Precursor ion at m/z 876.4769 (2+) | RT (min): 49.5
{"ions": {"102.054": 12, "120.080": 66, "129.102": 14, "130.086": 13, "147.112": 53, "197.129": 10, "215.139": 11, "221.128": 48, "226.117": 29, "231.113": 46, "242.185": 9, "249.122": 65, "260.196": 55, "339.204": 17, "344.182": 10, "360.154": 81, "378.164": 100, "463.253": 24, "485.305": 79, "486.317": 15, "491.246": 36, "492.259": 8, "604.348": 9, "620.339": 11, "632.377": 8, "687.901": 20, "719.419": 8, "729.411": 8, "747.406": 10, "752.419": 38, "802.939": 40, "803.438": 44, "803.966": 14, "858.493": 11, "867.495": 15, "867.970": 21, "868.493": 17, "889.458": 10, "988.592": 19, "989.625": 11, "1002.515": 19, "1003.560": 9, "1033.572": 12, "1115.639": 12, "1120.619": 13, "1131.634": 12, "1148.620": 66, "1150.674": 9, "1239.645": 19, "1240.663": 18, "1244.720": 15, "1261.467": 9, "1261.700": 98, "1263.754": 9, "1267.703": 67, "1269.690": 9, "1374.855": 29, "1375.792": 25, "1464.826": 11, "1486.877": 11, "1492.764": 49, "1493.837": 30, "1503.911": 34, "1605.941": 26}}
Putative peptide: FTEILC(+57.02)LRSFPQLK, probability 99%
Mods: carbamidomethylation on C6; Precursor error: -2.7 ppm; Intensity explained: 68%; Cleavages seen: 11 of 13; Organism: Homo sapiens; Observed mass: 1750.939 Da
Marked peaks: 102.05: E immonium; 120.08: F immonium; 129.10: y1-H2O; 130.09: y1-NH3; 147.11: y1; 221.13: a2; 226.12: PQ internal; 231.11: b2-H2O; 242.19: y2-H2O; 249.12: b2; 260.20: y2; 339.20: PQL internal; 344.18: TEI internal; 360.15: b3-H2O; 378.16: b3; 463.25: a4; 485.31: y4; 491.25: b4; 632.38: y5; 687.90: y11²⁺; 719.42: y6; 752.42: y12²⁺; 802.94: y13²⁺; 803.44: b13²⁺; 858.49: y7-NH3; 867.97: parent-NH3²⁺; 988.59: y8; 1148.62: y9; 1261.70: y10; 1492.76: b12

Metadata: Sample from Homo sapiens. The digestion used trypsin. Tandem mass spectra were obtained by HCD.